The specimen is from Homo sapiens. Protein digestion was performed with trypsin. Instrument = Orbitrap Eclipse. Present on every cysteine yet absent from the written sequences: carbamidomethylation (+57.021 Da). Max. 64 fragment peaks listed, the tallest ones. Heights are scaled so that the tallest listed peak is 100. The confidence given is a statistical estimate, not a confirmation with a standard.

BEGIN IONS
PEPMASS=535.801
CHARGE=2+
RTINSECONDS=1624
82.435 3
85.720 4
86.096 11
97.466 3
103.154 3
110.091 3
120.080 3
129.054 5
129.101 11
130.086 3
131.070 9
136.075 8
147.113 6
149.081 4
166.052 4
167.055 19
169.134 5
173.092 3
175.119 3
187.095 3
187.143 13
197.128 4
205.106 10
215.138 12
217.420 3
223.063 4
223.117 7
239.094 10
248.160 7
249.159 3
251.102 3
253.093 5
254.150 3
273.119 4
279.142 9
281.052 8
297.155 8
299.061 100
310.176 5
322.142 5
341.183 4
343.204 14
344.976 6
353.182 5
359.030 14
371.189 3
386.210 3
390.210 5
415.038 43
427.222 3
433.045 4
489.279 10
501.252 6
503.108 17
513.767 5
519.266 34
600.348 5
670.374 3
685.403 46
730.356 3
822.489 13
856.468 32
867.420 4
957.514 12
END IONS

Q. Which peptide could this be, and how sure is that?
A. ITGNPVVTNR
Posterior probability: 99%
Next best: nothing close

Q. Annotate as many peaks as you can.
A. imm L/I at 86.096; y1 at 175.119; a2 at 187.143; b2-18 at 197.128; b2 at 215.138; b3-18 at 254.150; int. TGN at 273.119; y6^2 at 343.204; b4 at 386.210; y3 at 390.210; y4 at 489.279; y6 at 685.403; y8 at 856.468; y9 at 957.514